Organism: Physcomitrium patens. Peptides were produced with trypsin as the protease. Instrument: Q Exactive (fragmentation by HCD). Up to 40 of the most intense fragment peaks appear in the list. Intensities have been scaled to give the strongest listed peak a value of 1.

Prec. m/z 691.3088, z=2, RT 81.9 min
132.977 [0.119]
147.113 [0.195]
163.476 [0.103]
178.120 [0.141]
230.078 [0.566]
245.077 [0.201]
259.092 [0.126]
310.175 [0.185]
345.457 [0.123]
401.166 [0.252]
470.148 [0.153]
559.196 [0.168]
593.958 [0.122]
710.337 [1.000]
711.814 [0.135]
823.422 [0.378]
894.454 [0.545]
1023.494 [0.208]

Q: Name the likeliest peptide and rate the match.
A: GGDEEALPTSDYK, confident

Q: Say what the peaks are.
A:
y1+: 147.113
b3+: 230.078
DE internal: 245.077
EE internal: 259.092
y2+: 310.175
PTSD internal: 401.166
b5-H2O+: 470.148
b6+: 559.196
y6+: 710.337
y7+: 823.422
y8+: 894.454
y9+: 1023.494

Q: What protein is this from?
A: Maltose excess protein 1-like, chloroplastic (LOC112283555, A0A2K1KG93), residues 97 to 109.

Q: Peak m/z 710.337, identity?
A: The annotation at m/z 710.337 is y6+, which stands for the last 6 residues (PTSDYK), charge 1+.

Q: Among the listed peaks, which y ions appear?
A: y1, y2, y6, y7, y8 and y9.

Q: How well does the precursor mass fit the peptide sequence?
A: From the calculated m/z, 691.3095, an error of -1.1 ppm follows.